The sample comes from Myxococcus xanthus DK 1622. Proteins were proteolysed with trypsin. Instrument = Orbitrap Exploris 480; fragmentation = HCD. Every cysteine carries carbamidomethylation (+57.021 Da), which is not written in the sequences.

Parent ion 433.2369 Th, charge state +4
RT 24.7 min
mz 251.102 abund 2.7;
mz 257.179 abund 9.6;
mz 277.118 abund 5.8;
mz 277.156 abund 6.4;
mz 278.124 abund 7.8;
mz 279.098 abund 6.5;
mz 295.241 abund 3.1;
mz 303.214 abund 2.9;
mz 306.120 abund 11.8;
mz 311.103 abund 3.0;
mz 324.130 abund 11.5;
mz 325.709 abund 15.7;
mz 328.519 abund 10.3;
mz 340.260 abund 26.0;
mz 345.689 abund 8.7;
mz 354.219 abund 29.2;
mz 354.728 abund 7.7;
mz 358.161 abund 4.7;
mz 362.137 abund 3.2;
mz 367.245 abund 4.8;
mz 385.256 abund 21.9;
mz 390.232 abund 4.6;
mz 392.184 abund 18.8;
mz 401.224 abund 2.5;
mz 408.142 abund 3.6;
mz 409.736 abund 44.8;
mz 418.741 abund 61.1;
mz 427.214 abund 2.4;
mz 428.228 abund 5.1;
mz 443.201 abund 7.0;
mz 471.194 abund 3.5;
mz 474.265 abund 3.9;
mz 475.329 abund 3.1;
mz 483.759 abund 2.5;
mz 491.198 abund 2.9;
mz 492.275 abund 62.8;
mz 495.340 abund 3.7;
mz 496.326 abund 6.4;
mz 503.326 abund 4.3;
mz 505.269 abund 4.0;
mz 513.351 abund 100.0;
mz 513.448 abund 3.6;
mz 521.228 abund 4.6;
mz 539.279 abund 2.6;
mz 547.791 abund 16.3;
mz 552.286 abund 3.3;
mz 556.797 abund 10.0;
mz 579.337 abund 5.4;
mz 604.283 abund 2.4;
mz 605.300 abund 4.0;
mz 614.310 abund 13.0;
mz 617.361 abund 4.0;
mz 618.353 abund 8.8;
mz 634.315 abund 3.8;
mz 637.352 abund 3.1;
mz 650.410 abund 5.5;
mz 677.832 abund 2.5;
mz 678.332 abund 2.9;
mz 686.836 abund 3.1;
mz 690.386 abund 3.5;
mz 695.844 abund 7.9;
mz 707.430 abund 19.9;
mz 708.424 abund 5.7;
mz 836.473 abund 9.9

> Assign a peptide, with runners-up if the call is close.
ILLYDEFEGHPLRK 0.99

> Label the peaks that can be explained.
y4 513.351
y8²⁺ 492.275
y7²⁺ 418.741
y7-H2O²⁺ 409.736
y6²⁺ 354.219
b3 340.260
y6 707.430
LYD internal 392.184
y9-H2O²⁺ 547.791
y5²⁺ 325.709
y10²⁺ 614.310
EGH-H2O internal 306.120
EGH internal 324.130
y8³⁺ 328.519
y9²⁺ 556.797
y7 836.473
y4²⁺ 257.179
b5 618.353
y11²⁺ 695.844
YD internal 279.098
LY internal 277.156
y4-NH3 496.326
EF internal 277.118
y5 650.410
PLR internal 367.245
LYDE internal 521.228
b4 503.326
LLYD internal 505.269
y10-H2O²⁺ 605.300
y4-H2O 495.340
YDE internal 408.142
a4 475.329
y11-H2O²⁺ 686.836
y2 303.214
YD-CO internal 251.102
y8-NH3²⁺ 483.759

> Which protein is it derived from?
NADH-quinone oxidoreductase subunit C (nuoC, Q1D8S6), residues 114 to 127.

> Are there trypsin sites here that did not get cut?
Missed cleavages: 1; C-terminal to R13.

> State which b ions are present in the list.
b3, b4 and b5.

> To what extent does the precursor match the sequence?
The m/z calculates to 433.2373, so the error is -0.8 ppm.